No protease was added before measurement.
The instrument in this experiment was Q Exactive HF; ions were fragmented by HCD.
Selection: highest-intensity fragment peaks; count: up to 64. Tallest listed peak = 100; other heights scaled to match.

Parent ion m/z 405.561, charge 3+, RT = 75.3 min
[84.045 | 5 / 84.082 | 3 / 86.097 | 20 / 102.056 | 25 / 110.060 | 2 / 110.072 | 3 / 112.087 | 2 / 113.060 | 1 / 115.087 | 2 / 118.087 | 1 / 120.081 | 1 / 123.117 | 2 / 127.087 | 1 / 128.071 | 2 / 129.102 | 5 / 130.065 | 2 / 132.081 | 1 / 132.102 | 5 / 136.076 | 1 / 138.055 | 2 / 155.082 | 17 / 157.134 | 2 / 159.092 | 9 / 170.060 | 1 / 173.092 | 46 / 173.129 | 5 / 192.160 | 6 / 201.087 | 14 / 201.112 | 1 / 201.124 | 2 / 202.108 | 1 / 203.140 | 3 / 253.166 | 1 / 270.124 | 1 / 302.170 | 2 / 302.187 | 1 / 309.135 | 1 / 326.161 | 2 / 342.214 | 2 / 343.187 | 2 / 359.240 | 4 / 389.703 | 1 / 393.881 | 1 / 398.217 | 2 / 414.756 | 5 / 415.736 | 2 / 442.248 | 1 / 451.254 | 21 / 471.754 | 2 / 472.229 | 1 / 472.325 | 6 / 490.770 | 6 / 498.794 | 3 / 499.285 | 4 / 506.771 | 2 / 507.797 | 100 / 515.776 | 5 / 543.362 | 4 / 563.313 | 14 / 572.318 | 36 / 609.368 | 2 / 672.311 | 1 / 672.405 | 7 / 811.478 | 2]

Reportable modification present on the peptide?
Nope.

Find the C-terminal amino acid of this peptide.
That is leucine or isoleucine (L/I).

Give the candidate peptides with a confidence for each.
AEWREALRAL (99%)

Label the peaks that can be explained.
y1 at 132.10 | y2 at 203.14 | y3 at 359.24 | y4 at 472.33 | y5 at 543.36 | y6 at 672.41 | y7²⁺ at 414.76 | y8²⁺ at 507.80 | y9²⁺ at 572.32 | b2 at 201.09 | b5 at 672.31 | b8²⁺ at 506.77 | y3-NH3 at 342.21 | y7-NH3 at 811.48 | y8-H2O²⁺ at 498.79 | y8-NH3²⁺ at 499.29 | y9-H2O²⁺ at 563.31 | a2 at 173.09 | int. WR at 343.19 | int. EWR at 472.23 | immonium E-H2O at 84.05 | immonium L/I at 86.10 | immonium E at 102.06 | immonium R-NH3 at 112.09 | immonium W at 159.09

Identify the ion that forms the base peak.
Assignment for m/z 507.797: y8²⁺, i.e. the last 8 residues (WREALRAL), charge 2+.

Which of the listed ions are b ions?
b2, b5 and b8.

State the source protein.
UPF0488 protein C8orf33 (C8orf33, Q9H7E9), residues 172 to 181.